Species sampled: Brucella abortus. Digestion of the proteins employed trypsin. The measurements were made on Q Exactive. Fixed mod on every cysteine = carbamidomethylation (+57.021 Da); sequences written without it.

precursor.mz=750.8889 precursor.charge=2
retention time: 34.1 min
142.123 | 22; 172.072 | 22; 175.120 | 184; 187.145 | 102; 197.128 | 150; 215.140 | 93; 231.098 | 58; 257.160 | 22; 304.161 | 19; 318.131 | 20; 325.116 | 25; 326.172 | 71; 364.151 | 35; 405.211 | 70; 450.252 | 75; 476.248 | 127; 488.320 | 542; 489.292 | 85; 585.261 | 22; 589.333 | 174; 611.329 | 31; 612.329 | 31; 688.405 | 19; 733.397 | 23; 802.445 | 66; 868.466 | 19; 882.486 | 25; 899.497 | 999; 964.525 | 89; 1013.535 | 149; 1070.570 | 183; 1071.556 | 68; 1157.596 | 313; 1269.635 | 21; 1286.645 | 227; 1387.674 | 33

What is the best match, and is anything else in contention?
ITESGNPNVLATER
ID confidence: 99%

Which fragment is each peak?
| m/z | ion |
|---|---|
| 175.120 | y1 |
| 304.161 | y2 |
| 405.211 | y3 |
| 476.248 | y4 |
| 589.333 | y5 |
| 688.405 | y6 |
| 802.445 | y7 |
| 899.497 | y8 |
| 450.252 | y8++ |
| 1013.535 | y9 |
| 1070.570 | y10 |
| 1157.596 | y11 |
| 1286.645 | y12 |
| 215.140 | b2 |
| 197.128 | b2-H2O |
| 326.172 | b3-H2O |
| 187.145 | a2 |
| 172.072 | internal GN |
| 231.098 | internal TE |
| 318.131 | internal TES |

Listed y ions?
y1, y2, y3, y4, y5, y6, y7, y8, y9, y10, y11 and y12.

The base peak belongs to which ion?
m/z 899.497 is y8: the last 8 residues (PNVLATER), charge 1+.

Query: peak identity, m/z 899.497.
The annotation at m/z 899.497 is y8, which stands for the last 8 residues (PNVLATER), charge 1+.

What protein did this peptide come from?
2-dehydro-3-deoxyphosphooctonate aldolase (kdsA, Q57D06), residues 157 to 170.